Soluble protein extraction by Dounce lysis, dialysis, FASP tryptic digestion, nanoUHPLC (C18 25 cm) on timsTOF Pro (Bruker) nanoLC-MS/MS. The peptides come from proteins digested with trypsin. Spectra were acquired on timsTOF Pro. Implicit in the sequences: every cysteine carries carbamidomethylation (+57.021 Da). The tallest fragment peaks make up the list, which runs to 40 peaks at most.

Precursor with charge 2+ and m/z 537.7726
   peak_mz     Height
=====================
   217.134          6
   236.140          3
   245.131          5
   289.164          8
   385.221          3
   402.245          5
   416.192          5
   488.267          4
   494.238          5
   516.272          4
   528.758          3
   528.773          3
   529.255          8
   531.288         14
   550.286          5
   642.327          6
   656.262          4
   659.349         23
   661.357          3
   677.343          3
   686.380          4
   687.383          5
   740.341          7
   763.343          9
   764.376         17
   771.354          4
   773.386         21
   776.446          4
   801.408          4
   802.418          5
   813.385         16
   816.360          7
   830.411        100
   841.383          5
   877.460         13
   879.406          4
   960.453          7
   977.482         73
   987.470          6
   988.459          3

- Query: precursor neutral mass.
  1073.531 Da, found by subtracting 1.00728 from the m/z and multiplying the difference by 2.

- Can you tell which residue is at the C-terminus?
  The residue is arginine (R).

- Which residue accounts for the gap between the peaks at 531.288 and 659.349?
  Difference 128.061, in line with glutamine (Q) (residue mass 128.059).

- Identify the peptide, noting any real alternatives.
  PFGNQEINR [confident, 99%]

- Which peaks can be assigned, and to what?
  y7	830.411
y8	977.482
y5	659.349
y6	773.386
y7-NH3	813.385
y4	531.288
y2	289.164
precursor-NH3^2	529.255
y8-NH3	960.453
a2	217.134
y5-NH3	642.327
b4	416.192
y3	402.245
b2	245.131
b6-NH3	656.262
y3-NH3	385.221
precursor-H2O^2	528.758

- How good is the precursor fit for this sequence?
  Calc. m/z 537.7700, error +4.9 ppm.